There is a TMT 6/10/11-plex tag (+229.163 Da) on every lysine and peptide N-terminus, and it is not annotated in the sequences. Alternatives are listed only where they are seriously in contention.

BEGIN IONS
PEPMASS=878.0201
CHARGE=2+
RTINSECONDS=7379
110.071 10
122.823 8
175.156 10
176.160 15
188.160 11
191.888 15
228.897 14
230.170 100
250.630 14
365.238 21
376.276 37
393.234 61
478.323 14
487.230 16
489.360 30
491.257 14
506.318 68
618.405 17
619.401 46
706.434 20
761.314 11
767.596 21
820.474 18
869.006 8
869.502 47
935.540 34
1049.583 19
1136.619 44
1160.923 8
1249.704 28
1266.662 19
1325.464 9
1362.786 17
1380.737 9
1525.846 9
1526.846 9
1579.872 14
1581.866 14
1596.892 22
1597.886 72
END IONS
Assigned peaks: cleaved tag at 230.170, a1 at 365.238, y1 at 376.276, b1 at 393.234, a2 at 478.323, y2 at 489.360, b2 at 506.318, y3 at 618.405, b3 at 619.401, b4 at 706.434, b5 at 820.474, parent-H2O 2+ at 869.006, parent-NH3 2+ at 869.502, y6 at 935.540, y7 at 1049.583, y8 at 1136.619, y9 at 1249.704, b9 at 1266.662, y10 at 1362.786
Top candidate: YLLSNGPYELK
Probability: 0.90
PTMs: only the fixed ones
Elemental formula: C77[13C]8H133N15[15N]2O22
Intensity explained: 67%
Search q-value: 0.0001
Residues the ladder does not order: G6-Y8

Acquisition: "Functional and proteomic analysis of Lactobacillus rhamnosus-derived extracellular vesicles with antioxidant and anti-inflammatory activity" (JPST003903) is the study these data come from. Taxon: Lacticaseibacillus rhamnosus. Protein digestion was performed with trypsin. Which fragmentation method? HCD.